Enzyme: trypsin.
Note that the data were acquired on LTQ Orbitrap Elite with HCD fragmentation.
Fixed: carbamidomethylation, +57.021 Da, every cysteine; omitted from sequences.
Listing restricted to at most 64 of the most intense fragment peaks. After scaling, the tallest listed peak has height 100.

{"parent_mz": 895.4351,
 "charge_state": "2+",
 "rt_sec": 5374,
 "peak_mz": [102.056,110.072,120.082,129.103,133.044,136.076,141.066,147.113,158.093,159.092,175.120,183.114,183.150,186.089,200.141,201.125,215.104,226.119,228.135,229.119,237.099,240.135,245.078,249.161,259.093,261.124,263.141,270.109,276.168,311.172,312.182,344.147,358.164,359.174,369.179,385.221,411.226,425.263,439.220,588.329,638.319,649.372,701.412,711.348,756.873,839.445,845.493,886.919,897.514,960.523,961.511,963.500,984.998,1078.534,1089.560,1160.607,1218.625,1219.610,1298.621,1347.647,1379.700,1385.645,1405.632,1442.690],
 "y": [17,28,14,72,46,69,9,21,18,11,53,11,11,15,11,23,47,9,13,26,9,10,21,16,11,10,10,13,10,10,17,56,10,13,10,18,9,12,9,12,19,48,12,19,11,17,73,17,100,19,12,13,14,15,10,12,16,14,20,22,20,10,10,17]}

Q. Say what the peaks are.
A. [(175.120, "y1 +R"), (276.168, "y2 +T"), (649.372, "y5 +PYI"), (845.493, "y7 +PV"), (960.523, "y8 +D"), (1089.560, "y9 +E"), (1347.647, "y11 +EE"), (215.104, "b2 +VD"), (344.147, "b3 +E"), (158.093, "y1-NH3"), (886.919, "prec-NH3++"), (358.164, "EVE internal"), (102.056, "immonium E"), (136.076, "immonium Y")]

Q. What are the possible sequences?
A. VDEVEEEDPVPYITR
Assignment confidence: near certain
Probably co-isolated: NACGSGYDFDIYIHR (2+, m/z 894.40): b2 186.089, y2 312.182, y3 425.263, y4 588.329, y5 701.412, y8 1078.534, y10 1298.621